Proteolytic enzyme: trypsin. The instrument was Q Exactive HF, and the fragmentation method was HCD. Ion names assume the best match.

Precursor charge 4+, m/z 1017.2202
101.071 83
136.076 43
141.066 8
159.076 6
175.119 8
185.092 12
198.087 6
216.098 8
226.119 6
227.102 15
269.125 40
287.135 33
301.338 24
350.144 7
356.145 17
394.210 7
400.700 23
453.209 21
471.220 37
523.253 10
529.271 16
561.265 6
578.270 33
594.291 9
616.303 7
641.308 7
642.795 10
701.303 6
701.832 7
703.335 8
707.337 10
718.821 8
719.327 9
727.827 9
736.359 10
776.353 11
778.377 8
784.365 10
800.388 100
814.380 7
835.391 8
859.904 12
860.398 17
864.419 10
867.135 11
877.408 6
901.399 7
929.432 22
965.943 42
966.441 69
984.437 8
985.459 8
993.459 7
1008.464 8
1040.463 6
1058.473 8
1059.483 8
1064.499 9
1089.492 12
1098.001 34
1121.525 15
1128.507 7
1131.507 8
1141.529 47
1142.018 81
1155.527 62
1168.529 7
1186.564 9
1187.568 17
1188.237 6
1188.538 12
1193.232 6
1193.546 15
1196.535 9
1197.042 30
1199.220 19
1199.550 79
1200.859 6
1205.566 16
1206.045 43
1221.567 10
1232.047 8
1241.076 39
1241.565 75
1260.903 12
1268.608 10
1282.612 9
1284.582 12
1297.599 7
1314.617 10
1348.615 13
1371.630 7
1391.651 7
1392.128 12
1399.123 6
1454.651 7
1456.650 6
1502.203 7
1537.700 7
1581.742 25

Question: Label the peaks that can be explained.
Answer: 175.119 y1 +R, 529.271 y4 +PQE, 616.303 y5 +S, 703.335 y6 +S, 800.388 y7 +P, 400.700 y7^2, 929.432 y8 +E, 1058.473 y9 +E, 1155.527 y10 +P, 578.270 y10^2, 1268.608 y11 +L, 1581.742 y14 +PSE, 859.904 y15^2 +H, 965.943 y17^2 +PD, 1098.001 y19^2 +YT, 1141.529 y20^2 +S, 1241.076 y22^2 +AQ, 1297.599 y23^2 +L, 1391.651 y25^2 +ST, 1199.220 y33^3, 159.076 b2 +AS, 287.135 b3 +Q, 471.220 b5 +PS, 736.359 b8 +PPA, 864.419 b9 +Q, 993.459 b10 +E, 1064.499 b11 +A, 1121.525 b12 +G, 1284.582 b13 +Y, 1371.630 b14 +S, 1040.463 y9-H2O, 1089.492 y19-NH3^2, 1196.535 y21-H2O^2, 1197.042 y21-NH3^2, 1232.047 y22-H2O^2, 141.066 b2-H2O, 269.125 b3-H2O, 453.209 b5-H2O, 719.327 b8-NH3, 1454.651 b15-H2O, 185.092 internal PS, 198.087 internal SQ-H2O, 216.098 internal SQ, 226.119 internal QP, 227.102 internal PE, 350.144 internal PDH, 356.145 internal PEE, 394.210 internal PPAQ, 523.253 internal PPAQE, 594.291 internal PPAQEA, 101.071 imm(Q), 136.076 imm(Y), 860.398 y15^2 isotope, 966.441 y17^2 isotope, 1059.483 y9 isotope, 1199.550 y33^3 isotope

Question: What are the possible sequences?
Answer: {"ASQPSPPAQEAGYSTLAQSYTPDHPSELPEEPSSPQER": "very strong"}

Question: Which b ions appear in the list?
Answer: b2, b3, b5, b8, b9, b10, b11, b12, b13 and b14.

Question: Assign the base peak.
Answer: The peak at m/z 800.388 is assigned to y7, which represents the last 7 residues (PSSPQER), charge 1+.